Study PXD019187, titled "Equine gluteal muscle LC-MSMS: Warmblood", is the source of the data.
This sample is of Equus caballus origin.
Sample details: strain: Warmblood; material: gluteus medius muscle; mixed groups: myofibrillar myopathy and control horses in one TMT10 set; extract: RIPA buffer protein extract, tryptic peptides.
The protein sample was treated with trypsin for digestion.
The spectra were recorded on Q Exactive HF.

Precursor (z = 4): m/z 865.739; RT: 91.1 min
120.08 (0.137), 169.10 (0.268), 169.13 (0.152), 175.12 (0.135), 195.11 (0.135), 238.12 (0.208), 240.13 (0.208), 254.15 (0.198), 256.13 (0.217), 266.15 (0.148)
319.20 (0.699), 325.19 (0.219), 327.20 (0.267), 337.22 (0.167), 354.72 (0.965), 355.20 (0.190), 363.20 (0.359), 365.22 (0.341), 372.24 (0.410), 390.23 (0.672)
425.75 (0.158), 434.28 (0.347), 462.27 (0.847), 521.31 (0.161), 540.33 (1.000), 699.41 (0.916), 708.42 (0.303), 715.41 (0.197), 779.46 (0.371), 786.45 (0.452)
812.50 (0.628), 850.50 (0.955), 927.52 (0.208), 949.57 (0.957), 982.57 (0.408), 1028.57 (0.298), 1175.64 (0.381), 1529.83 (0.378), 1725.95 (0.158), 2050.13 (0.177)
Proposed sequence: (+229.16)-AAPAPAAAVPPPAVPGVAPVPTGVFTDIPISNIR - 90%
Chemical formula: C158[13C]4H260N39[15N]O43
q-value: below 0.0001
Measured neutral mass: 3458.927 Da
Order not shown by the fragments: A1-A2, P3-A4, P5-A6, P10-V14, P15-A18, P19-V20, P21-V24, P29-I33
Assigned peaks: 120.08: imm(F), 169.10: AP internal, 175.12: y1, 195.11: PP internal, 238.12: PTG-H2O internal, 240.13: APA internal, 254.15: VPG internal, 256.13: PTG internal, 266.15: PAP internal, 325.19: AVPG internal, 355.20: VPTG internal, 363.20: PPPA internal, 365.22: AVPP internal, 372.24: b2, 462.27: PPPAV internal, 521.31: PAVPGV internal, 540.33: b4, 699.41: y6, 708.42: b6, 779.46: b7, 812.50: y7, 850.50: b8, 927.52: y8, 949.57: b9, 1028.57: y9, 1175.64: y10, 1529.83: y14, 1725.95: y16, 2050.13: y20